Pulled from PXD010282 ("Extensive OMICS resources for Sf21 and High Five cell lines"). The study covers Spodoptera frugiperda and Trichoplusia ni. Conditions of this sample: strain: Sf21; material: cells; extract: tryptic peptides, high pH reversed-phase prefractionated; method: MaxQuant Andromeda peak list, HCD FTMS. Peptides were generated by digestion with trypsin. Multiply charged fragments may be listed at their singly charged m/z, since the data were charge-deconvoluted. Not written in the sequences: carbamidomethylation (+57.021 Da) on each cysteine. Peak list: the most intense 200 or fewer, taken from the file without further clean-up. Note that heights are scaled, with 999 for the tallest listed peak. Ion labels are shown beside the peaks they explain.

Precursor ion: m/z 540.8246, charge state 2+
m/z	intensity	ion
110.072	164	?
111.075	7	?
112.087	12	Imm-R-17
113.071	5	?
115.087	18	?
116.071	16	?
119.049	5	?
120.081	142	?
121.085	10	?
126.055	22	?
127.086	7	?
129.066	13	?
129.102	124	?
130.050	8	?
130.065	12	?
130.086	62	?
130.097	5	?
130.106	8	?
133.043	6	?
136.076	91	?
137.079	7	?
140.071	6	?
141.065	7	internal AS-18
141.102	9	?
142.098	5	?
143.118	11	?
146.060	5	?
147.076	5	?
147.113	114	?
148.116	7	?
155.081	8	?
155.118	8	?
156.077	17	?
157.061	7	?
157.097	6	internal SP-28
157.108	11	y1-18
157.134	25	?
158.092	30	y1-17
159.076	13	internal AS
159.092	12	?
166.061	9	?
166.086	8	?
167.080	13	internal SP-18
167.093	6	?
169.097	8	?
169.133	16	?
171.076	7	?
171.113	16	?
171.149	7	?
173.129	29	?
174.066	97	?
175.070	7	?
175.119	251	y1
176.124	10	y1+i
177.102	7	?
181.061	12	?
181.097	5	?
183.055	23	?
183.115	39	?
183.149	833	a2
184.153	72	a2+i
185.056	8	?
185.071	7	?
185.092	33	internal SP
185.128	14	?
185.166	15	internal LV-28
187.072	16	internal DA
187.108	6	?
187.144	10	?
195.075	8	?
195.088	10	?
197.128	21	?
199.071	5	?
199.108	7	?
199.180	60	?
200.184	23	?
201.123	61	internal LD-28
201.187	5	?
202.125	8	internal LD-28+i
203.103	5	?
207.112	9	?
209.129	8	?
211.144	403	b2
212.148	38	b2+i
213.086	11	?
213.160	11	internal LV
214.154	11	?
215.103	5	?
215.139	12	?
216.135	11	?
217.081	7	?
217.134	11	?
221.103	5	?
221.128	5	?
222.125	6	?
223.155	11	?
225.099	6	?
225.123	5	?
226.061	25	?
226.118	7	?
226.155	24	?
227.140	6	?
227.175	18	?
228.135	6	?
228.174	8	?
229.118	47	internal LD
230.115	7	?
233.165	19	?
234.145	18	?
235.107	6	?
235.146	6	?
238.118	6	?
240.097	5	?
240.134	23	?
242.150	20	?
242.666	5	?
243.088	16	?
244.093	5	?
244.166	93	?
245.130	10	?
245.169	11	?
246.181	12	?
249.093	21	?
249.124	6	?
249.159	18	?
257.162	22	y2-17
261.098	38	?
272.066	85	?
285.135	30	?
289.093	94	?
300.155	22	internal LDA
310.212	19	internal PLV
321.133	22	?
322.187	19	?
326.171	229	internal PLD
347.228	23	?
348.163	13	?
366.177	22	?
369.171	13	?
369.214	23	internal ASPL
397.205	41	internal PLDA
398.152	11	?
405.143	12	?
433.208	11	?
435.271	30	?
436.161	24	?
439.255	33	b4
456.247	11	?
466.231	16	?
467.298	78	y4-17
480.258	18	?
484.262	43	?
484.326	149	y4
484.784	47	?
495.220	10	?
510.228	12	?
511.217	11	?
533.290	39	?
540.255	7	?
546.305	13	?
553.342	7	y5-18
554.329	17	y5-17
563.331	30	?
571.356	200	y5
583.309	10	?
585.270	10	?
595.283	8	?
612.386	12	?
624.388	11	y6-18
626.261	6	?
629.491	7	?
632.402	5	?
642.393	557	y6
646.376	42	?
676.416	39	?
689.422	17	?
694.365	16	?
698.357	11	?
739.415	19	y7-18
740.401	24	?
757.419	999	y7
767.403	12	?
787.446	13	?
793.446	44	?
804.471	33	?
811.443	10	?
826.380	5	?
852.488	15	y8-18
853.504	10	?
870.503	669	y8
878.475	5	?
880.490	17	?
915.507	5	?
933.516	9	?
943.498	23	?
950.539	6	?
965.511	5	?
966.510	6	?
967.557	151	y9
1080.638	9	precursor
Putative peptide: LPLDASPLVR
ID confidence: confident
Modifications: none; Formula: C49H85N13O14; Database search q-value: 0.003; Protein match: LOW QUALITY PROTEIN: regulatory-associated protein of mTOR (LOC118264499, A0A9R0F4Z6); Position in protein: 660-669; Taxon: Spodoptera frugiperda; Observed mass: 1079.635 Da; Order not fixed by the main ion series: P7-V9